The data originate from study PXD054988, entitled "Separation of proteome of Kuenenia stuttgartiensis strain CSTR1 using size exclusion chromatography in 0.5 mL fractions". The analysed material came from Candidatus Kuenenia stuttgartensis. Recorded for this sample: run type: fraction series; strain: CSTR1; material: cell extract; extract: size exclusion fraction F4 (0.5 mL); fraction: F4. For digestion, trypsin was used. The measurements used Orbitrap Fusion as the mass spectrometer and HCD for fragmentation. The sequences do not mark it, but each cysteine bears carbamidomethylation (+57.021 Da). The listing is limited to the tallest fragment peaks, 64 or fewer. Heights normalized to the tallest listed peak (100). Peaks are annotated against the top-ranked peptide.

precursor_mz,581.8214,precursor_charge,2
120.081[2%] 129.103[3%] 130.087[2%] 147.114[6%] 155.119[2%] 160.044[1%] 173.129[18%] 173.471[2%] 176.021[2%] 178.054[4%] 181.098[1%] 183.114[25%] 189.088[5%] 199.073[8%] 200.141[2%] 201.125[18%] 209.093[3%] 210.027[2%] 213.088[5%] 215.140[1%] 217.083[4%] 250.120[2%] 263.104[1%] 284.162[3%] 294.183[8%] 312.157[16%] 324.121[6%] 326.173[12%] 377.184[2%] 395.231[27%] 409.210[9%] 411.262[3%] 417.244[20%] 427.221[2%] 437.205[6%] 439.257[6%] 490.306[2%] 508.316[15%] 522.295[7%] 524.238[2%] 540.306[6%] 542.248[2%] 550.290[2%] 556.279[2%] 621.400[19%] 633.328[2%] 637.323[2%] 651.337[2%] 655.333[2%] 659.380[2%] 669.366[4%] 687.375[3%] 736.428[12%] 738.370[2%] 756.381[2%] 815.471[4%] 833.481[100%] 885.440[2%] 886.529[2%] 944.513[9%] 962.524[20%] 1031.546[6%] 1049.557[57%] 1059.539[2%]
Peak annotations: 120.081 [imm. F], 129.103 [y1-18], 130.087 [y1-17], 147.114 [y1], 173.129 [a2], 183.114 [b2-18], 189.088 [internal SE-28], 199.073 [internal SE-18], 201.125 [b2], 213.088 [internal PD], 215.140 [internal LT], 217.083 [internal SE], 294.183 [y2], 312.157 [b3-18], 326.173 [internal PDL], 395.231 [y3], 409.210 [b4-18], 417.244 [y7^2], 427.221 [b4], 439.257 [internal PDLL], 490.306 [y4-18], 508.316 [y4], 524.238 [b5-18], 540.306 [internal PDLLT], 542.248 [b5], 621.400 [y5], 637.323 [b6-18], 655.333 [b6], 687.375 [internal PDLLTF], 736.428 [y6], 815.471 [y7-18], 833.481 [y7], 944.513 [y8-18], 962.524 [y8], 1031.546 [y9-18], 1049.557 [y9]
Best hit: ISEPDLLTFK
Reliability: 99%
Modified residues: none; Elemental formula: C54H87N11O17; Matched intensity: 86%; Backbone bonds with an ion: 9 of 9; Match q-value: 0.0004; Protein match: RNA polymerase alpha subunit C-terminal domain-containing protein (KsCSTR_05280, Q1Q053); Location: 325-334; Observed mass: 1161.628 Da; Stretches of unproven order: none